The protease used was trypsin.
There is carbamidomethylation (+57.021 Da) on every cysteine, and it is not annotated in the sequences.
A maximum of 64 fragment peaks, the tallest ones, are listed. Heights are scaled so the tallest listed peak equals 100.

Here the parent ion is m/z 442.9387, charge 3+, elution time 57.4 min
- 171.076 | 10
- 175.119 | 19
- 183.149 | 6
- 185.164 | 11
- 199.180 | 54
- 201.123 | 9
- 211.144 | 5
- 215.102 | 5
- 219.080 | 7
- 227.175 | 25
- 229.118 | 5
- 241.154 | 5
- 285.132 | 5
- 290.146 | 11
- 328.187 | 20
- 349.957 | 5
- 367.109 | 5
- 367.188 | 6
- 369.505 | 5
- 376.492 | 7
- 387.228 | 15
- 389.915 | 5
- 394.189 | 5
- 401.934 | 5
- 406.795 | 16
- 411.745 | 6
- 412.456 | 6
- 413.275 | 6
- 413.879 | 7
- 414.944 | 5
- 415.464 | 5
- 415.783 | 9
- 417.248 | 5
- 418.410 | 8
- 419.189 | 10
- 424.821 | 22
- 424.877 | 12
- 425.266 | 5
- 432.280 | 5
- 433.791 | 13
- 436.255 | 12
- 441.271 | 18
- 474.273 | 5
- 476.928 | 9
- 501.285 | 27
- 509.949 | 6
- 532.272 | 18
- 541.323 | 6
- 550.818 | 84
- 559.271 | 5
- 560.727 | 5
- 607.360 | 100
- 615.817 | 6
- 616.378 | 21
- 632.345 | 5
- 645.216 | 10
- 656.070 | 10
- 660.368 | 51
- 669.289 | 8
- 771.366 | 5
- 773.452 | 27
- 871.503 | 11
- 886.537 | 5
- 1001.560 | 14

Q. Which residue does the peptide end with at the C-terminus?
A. Arginine [R].

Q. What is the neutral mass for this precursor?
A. In daltons, 1325.794, from (m/z − 1.00728) × 3.

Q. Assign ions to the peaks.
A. y1 +R 175.12; y2 +D 290.15; y3 +E 419.19; y4 +I 532.27; y5 +K 660.37; y6 +I 773.45; y6 2+ 387.23; y7 +I 886.54; y8 +D 1001.56; y8 2+ 501.29; y9 2+ +V 550.82; y10 2+ +L 607.36; b2 +IL 227.18; b4 +VD 441.27; a2 199.18; a4 413.28; internal DI-CO 201.12; internal VD 215.10; internal DI 229.12; internal LVD 328.19

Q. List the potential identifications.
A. ILVDIIKIEDR (99%)

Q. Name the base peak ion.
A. Peak at m/z 607.360, assigned y10 2+: the last 10 residues (LVDIIKIEDR), charge 2+.

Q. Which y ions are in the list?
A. y1, y2, y3, y4, y5, y6, y7, y8, y9 and y10.

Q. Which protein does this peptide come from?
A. K Homology domain-containing protein (TGME49_209210, S8FEY2), residues 557 to 567.